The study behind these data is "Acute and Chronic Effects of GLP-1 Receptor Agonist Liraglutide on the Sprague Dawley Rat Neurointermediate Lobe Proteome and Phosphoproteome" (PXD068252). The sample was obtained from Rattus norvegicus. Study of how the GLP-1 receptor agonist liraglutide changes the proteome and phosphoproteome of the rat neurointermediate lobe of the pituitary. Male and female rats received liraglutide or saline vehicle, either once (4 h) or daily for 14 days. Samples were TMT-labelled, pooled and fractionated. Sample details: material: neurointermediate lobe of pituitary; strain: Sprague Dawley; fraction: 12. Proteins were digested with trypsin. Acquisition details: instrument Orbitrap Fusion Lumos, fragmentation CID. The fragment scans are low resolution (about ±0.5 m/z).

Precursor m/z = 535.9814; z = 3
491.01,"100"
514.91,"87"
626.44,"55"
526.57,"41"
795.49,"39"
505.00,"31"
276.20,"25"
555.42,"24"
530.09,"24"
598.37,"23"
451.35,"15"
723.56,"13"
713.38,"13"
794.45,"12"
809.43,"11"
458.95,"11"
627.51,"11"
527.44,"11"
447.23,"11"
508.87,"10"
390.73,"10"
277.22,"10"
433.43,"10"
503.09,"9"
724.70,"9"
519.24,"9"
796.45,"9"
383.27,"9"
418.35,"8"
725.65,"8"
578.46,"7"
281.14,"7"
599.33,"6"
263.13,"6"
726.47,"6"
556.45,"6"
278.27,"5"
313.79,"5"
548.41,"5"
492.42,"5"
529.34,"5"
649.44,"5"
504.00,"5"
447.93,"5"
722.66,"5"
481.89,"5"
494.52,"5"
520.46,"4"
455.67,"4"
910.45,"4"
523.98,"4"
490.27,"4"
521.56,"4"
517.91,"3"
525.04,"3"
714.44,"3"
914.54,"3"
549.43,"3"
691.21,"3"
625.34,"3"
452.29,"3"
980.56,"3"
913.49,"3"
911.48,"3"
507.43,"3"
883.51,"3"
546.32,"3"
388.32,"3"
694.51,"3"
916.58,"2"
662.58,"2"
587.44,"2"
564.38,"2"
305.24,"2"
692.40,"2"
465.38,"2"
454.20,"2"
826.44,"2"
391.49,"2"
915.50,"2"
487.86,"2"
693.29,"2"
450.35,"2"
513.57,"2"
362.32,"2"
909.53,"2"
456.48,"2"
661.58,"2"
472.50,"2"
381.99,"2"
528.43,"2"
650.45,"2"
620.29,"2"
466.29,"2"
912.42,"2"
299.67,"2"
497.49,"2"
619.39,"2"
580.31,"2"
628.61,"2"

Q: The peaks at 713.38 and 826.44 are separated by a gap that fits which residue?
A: The gap is 113.06, which matches leucine or isoleucine (L/I), residue mass 113.08.

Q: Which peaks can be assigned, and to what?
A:
- b5^2+, 390.73
- b1, 418.35
- y5-18^2+ or y1-18, 433.43
- b6^2+, 447.23
- y1, 451.35
- y1 isotope, 452.29
- y6^2+, 491.01
- b7^2+, 505.00
- y7^2+, 526.57
- p-18^3+, 530.09
- b2, 555.42
- b2 isotope, 556.45
- y2, 598.37
- y2 isotope, 599.33
- b3, 626.44
- b3 isotope, 627.51
- y3, 713.38
- y3 isotope, 714.44
- b4, 723.56
- y4-17, 809.43
- y4, 826.44
- y5, 883.51
- y6, 980.56

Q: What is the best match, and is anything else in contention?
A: [+304.2071]-LHAPGLDM[+15.9949]K[+304.2071]
Reliability: very high, 99%

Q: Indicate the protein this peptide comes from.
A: AHNAK nucleoprotein (Ahnak, A0ABK0LFP9), residues 5126 to 5134.